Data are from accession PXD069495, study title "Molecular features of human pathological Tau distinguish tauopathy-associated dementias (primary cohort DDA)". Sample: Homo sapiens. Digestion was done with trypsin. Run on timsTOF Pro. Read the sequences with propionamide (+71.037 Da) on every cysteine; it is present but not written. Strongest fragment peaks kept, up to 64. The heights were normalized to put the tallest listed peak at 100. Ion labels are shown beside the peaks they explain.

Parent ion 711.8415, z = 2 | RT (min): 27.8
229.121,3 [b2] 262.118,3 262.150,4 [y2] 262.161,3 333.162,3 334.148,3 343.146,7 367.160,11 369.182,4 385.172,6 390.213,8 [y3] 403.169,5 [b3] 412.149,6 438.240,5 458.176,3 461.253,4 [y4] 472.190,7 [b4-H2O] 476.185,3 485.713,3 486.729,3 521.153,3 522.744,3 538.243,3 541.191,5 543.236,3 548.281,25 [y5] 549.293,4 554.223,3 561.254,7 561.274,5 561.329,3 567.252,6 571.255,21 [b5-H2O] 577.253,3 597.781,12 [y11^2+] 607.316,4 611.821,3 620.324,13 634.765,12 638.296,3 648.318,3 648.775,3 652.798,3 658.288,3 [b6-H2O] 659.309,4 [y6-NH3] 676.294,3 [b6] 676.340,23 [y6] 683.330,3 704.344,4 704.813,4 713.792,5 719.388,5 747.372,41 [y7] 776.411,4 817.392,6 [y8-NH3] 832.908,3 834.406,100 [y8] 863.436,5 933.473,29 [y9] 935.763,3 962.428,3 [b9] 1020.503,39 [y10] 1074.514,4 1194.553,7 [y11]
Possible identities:
- DLCSVSAQSAQSR (99%)
Modifications: only the fixed ones; Formula: C55H95N19O23S; Calculated mass: 1421.6569 Da; Explained intensity: 64%; Bonds covered: 10 of 12; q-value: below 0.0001; Taxon: Homo sapiens; Observed mass: 1421.668 Da; Stretches of unproven order: D1-L2, S12-R13